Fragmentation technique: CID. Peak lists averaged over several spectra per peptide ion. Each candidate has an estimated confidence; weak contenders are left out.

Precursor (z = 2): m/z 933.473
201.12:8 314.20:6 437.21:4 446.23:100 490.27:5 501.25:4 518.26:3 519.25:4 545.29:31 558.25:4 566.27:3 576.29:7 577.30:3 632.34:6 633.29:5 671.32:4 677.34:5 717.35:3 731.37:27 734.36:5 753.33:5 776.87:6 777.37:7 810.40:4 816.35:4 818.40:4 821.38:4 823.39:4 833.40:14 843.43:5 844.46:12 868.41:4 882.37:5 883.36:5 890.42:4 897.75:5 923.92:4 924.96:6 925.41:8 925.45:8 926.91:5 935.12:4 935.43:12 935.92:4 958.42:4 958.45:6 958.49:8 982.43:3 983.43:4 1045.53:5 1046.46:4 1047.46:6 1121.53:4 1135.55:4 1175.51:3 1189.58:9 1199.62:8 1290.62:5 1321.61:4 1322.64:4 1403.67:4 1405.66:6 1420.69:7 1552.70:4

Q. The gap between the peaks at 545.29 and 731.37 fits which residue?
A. Between the peaks lies a gap of 186.08, matching tryptophan (W), for which the residue mass is 186.08.

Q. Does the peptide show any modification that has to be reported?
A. No, none.

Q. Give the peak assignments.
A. {"446.23": "y4", "545.29": "y5", "731.37": "y6", "844.46": "y7", "958.49": "y8", "1045.53": "y9", "1189.58": "y11", "1290.62": "y12", "1405.66": "y13", "1552.70": "y14", "776.87": "y14^2", "833.40": "y15^2", "201.12": "b2", "314.20": "b3", "576.29": "b5", "677.34": "b6", "734.36": "b7", "821.38": "b8", "1135.55": "b11", "1321.61": "b12", "1420.69": "b13", "890.42": "b9-H2O", "1403.67": "b13-NH3", "924.96": "prec-NH3^2", "577.30": "b5 isotope", "777.37": "y14^2 isotope", "925.45": "prec-NH3^2 isotope"}

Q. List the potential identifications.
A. TVIFDTGSSNLWVPSSR
Reliability: secure

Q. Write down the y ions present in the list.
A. y4, y5, y6, y7, y8, y9, y11, y12, y13, y14 and y15.